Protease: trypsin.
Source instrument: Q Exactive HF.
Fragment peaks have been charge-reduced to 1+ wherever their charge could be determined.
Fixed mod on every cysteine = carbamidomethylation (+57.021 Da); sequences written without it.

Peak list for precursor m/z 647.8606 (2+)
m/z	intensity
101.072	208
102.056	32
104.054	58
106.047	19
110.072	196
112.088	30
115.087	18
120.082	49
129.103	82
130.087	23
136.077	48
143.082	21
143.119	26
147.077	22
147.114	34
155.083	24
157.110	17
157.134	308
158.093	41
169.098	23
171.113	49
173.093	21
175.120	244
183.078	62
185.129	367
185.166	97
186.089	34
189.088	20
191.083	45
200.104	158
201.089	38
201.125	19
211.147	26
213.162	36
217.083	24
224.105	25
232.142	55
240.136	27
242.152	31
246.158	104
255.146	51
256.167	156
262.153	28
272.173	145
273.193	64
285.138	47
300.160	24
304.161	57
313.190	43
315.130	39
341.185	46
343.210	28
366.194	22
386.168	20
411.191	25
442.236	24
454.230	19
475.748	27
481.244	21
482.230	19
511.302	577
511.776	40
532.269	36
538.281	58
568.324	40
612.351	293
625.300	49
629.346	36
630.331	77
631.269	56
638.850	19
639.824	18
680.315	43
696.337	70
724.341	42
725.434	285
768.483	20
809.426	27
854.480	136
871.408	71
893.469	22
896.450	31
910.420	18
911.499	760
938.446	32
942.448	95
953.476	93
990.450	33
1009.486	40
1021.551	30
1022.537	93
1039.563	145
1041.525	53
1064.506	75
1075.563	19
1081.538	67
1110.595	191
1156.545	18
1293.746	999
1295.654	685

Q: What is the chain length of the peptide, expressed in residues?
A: 13 residues.

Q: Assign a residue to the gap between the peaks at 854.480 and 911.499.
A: The gap is 57.019, which matches glycine (G), residue mass 57.021.

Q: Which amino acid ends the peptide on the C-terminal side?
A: Arginine, i.e. R.

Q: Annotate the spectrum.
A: 175.120 = y1 +R | 272.173 = y2 +P | 343.210 = y3 +A | 511.302 = y5 +PA | 612.351 = y6 +T | 725.434 = y7 +L | 854.480 = y8 +E | 911.499 = y9 +G | 1039.563 = y10 +Q | 1110.595 = y11 +A | 185.129 = b2 +AL | 256.167 = b3 +A | 157.110 = y1-H2O | 158.093 = y1-NH3 | 255.146 = y2-NH3 | 1021.551 = y10-H2O | 1022.537 = y10-NH3 | 157.134 = a2 | 115.087 = int(AA-CO) | 143.082 = int(AA) | 169.098 = int(PA) | 186.089 = int(QG) | 200.104 = int(AQ) | 240.136 = int(PAA) | 313.190 = int(LAQ) | 315.130 = int(QGE) | 341.185 = int(TPAA) | 386.168 = int(AQGE) | 101.072 = Q immonium | 102.056 = E immonium | 112.088 = R-NH3 immonium

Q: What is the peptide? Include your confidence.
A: ALAQGELTPAAPR (0.99)

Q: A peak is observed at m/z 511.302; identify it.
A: m/z 511.302 corresponds to y5, i.e. the last 5 residues (PAAPR), charge 1+.

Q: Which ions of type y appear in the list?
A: y1, y2, y3, y5, y6, y7, y8, y9, y10 and y11.